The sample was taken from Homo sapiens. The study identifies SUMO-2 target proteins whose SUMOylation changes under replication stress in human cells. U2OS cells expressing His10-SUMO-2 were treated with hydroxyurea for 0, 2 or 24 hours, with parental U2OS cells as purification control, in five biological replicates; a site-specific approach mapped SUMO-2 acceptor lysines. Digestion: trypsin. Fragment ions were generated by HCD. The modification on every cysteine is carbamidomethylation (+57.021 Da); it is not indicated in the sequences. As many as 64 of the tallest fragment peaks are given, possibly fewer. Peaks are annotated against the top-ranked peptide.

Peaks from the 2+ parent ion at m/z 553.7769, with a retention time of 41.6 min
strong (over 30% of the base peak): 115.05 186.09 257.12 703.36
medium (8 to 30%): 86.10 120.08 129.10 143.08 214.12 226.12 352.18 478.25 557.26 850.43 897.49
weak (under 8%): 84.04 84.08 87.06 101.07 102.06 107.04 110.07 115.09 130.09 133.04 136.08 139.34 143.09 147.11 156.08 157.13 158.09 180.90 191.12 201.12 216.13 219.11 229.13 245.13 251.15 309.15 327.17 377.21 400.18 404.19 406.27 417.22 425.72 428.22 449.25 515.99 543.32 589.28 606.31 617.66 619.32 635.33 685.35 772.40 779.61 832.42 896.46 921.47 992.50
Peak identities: y1+ (147.11) | y3+ (377.21) | y4+ (478.25) | y5+ (606.31) | y6+ (703.36) | y6++ (352.18) | y7+ (850.43) | y7++ (425.72) | y8+ (921.47) | y9+ (992.50) | b1+ (115.05) | b2+ (186.09) | b3+ (257.12) | b4+ (404.19) | y1-H2O+ (129.10) | y1-NH3+ (130.09) | y5-NH3+ (589.28) | y6-H2O+ (685.35) | y7-H2O+ (832.42) | a1+ (87.06) | a2+ (158.09) | a3+ (229.13) | int(AA-CO) (115.09) | int(AA) (143.08) | int(AF-CO) (191.12) | int(AF) (219.11) | int(PQ) (226.12) | int(FP) (245.13) | int(PQT-H2O) (309.15) | int(PQT) (327.17) | int(PQTTE) (557.26) | immonium E-H2O (84.04) | immonium K-NH3 (84.08) | immonium Q (101.07) | immonium E (102.06) | immonium F (120.08)
Candidate sequences:
* [Carbamyl]-AAAFPQTTEK (prob. 99%)
Modifications: carbamylation on the N-terminus
Calculated mass: 1105.5404 Da
Matched intensity: 84%
Bond coverage: 8 of 9